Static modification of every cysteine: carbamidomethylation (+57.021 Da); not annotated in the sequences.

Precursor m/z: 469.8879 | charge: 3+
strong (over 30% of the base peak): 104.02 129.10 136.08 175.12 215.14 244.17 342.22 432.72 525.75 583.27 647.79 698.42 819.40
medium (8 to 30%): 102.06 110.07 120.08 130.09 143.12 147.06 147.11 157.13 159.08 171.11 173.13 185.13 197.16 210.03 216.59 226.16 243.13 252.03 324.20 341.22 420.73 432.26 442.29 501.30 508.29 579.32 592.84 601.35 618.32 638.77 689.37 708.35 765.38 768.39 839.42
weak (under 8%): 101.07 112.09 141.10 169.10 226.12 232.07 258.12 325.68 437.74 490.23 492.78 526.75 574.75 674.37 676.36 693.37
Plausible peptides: {"LEDADQERFER": "99%"}
PTMs: none
Precursor error: -0.5 ppm
Cleavage: one end was not made by the enzyme
Annotation: {"175.12": "y1", "226.12": "y3²⁺", "432.72": "y6²⁺", "490.23": "y7²⁺", "525.75": "y8²⁺", "583.27": "y9²⁺", "647.79": "y10²⁺", "243.13": "b2", "574.75": "y9-NH3²⁺", "215.14": "a2", "101.07": "imm. Q", "102.06": "imm. E", "112.09": "imm. R-NH3", "120.08": "imm. F"}

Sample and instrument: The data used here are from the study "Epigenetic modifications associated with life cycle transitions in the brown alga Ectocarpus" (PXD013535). Biological source: Ectocarpus siliculosus. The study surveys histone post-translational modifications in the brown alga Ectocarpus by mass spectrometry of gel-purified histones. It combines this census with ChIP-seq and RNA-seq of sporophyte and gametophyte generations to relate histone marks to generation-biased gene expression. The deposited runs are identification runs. The sample: strain: Ec32; material: histones from isolated nuclei; extract: acid-extracted histones, SDS-PAGE gel band, protease digest. Digestion enzyme: trypsin. The instrument was Q Exactive HF-X, and the fragmentation method was HCD.